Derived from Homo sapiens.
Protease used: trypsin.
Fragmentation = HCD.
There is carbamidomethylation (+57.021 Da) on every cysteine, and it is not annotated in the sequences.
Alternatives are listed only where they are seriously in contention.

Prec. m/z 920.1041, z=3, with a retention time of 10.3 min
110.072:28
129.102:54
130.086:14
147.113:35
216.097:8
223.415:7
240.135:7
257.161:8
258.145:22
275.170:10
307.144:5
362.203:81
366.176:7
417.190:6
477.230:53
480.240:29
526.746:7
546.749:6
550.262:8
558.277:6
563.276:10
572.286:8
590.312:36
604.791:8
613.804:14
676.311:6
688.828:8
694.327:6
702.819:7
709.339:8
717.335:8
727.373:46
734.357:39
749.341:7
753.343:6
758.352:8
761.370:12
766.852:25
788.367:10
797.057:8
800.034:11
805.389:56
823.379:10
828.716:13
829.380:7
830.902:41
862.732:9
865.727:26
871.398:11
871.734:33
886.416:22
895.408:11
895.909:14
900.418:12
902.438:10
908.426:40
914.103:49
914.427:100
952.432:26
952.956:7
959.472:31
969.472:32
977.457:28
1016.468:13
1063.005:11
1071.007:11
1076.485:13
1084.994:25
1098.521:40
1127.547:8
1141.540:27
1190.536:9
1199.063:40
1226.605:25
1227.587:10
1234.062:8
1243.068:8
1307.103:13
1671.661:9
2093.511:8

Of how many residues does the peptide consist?
24 residues.

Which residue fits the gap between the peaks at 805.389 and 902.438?
The residue mass of proline (P) is 97.053, which matches the gap of 97.049.

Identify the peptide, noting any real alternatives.
(pyro)-QLESHRAPGPSTCQKENQHLDSQK
Certainty: 99%

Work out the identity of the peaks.
914.43 (prec-NH3+++) | 362.20 (y(3)) | 805.39 (b(7)) | 129.10 (y(1)-H2O) | 477.23 (y(4)) | 914.10 (prec-H2O+++) | 727.37 (y(6)) | 830.90 (b(15)++) | 1098.52 (y(9)) | 1199.06 (b(21)++) | 734.36 (b(6)) | 590.31 (y(5)) | 147.11 (y(1)) | 969.47 (y(8)) | 959.47 (b(9)) | 480.24 (b(9)++) | 977.46 (y(17)++) | 110.07 (immonium H) | 1141.54 (b(20)++) | 952.43 (b(17)++) | 1084.99 (b(19)++) | 766.85 (b(14)++) | 1226.61 (y(10)) | 258.15 (y(2)-NH3) | 886.42 (b(16)-H2O++) | 130.09 (y(1)-NH3) | 895.91 (b(16)++ isotope) | 613.80 (y(10)++) | 1016.47 (b(18)++) | 1076.49 (b(19)-NH3++) | 900.42 (y(15)++) | 895.41 (b(16)++) | 788.37 (b(7)-NH3) | 563.28 (b(11)-H2O++) | 902.44 (b(8)) | 1227.59 (b(12)-NH3) | 275.17 (y(2)) | 1190.54 (b(21)-NH3++) | 216.10 (internal SQ) | 572.29 (b(11)++) | 717.34 (b(6)-NH3) | 257.16 (y(2)-H2O) | 1234.06 (b(22)-NH3++) | 702.82 (b(13)++) | 749.34 (y(12)-NH3++) | 366.18 (internal HLD) | 417.19 (internal CQK)

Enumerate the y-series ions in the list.
y1, y2, y3, y4, y5, y6, y8, y9, y10, y15 and y17.

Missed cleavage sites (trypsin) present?
Missed cleavage count: 2; located after R6 and K15.